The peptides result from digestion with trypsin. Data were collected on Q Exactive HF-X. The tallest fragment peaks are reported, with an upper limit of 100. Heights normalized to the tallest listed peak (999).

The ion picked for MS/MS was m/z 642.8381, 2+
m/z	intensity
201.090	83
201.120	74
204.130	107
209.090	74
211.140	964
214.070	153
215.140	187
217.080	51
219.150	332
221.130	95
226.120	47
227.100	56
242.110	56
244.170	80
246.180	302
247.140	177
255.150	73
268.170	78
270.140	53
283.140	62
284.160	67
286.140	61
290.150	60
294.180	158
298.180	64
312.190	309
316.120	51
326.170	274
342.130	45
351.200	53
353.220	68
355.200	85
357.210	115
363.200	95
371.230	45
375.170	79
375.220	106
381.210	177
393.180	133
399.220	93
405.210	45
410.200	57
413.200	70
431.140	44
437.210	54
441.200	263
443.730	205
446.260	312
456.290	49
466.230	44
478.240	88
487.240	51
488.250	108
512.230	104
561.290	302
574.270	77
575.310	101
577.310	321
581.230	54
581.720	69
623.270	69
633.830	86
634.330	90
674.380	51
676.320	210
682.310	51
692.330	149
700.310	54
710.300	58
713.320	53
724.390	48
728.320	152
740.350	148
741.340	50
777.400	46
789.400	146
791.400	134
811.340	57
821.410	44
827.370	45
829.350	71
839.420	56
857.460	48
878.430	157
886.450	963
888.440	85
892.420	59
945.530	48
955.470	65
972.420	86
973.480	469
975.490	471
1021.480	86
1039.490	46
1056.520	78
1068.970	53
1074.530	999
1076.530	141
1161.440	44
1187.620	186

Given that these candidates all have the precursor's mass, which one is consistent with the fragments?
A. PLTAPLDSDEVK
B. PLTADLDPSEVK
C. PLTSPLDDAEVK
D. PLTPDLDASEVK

Answer: C
Matched b and y fragment ions: 9 for A, 9 for B, 18 for C and 10 for D.

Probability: 99%
Peak identities: 1074.530 is y10 | 211.140 is b2 | 886.450 is y8 | 973.480 is y9 | 446.260 is y4 | 312.190 is b3 | 246.180 is y2 | 561.290 is y5 | 326.170 is PLD internal | 441.200 is PLDD internal | 676.320 is y6 | 443.730 is y8²⁺ | 215.140 is LT internal | 1187.620 is y11 | 381.210 is b4-H2O | 294.180 is b3-H2O | 789.400 is y7 | 357.210 is y3-H2O | 375.220 is y3 | 399.220 is b4 | 634.330 is parent-NH3²⁺ | 478.240 is y9-H2O²⁺ | 633.830 is parent-H2O²⁺ | 1021.480 is b10-H2O | 1056.520 is y10-H2O | 413.200 is SPLD internal | 955.470 is y9-H2O | 286.140 is TSP internal | 839.420 is b8 | 487.240 is y9²⁺ | 724.390 is b7 | 1039.490 is b10 | 371.230 is a4 | 821.410 is b8-H2O | 431.140 is DDAE internal